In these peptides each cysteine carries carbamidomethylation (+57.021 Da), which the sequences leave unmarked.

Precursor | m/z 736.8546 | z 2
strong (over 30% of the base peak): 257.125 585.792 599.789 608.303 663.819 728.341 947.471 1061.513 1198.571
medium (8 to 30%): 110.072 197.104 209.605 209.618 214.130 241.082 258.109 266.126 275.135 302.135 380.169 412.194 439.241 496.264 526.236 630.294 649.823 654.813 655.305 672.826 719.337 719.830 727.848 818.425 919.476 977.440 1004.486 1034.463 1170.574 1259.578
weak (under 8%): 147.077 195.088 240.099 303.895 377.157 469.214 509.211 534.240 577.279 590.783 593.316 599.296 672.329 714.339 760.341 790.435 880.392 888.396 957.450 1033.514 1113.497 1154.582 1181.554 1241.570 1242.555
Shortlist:
* GRPQGPPQQ[Deamidated]GGHQQ: 98%
Modified residues: deamidation on Q9; Intensity explained: 75%; Backbone bonds with an ion: 10 of 13; Protein: Salivary acidic proline-rich phosphoprotein 1/2 (PRH1, P02810); Location: 123-136; Protein's organism: Homo sapiens; Precursor neutral mass: 1471.695 Da; Order taken from the database: G1-R2, P3-Q4, P7-Q8
Peaks accounted for:
110.072	immonium H
147.077	y(1)
195.088	int(GH)
197.104	b(2)-NH3
214.130	b(2)
257.125	y(2)-H2O
258.109	y(2)-NH3
266.126	int(HQ)
275.135	y(2)
380.169	int(GGHQ)
412.194	y(3)
439.241	b(4)
469.214	y(4)
496.264	b(5)
509.211	y(5)-NH3
526.236	y(5)
590.783	b(12)-H2O 2+
593.316	b(6)
599.789	b(12) 2+
630.294	y(12) 2+
654.813	b(13)-H2O 2+
655.305	b(13)-NH3 2+
663.819	b(13) 2+
727.848	precursor-H2O 2+
728.341	precursor-NH3 2+
790.435	a(8)
818.425	b(8)
880.392	y(8)
919.476	a(9)
947.471	b(9)
977.440	y(9)
1004.486	b(10)
1033.514	a(11)
1034.463	y(10)
1061.513	b(11)
1170.574	a(12)
1181.554	b(12)-NH3
1198.571	b(12)
1242.555	y(12)-NH3
1259.578	y(12)

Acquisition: Sample species: Homo sapiens. Conditions of this sample: material: stimulated saliva; extract: LysC and trypsin digest; method: nano-LC C18 reversed phase, Q Exactive HF, top12 DDA HCD. Ion dissociation was performed by HCD.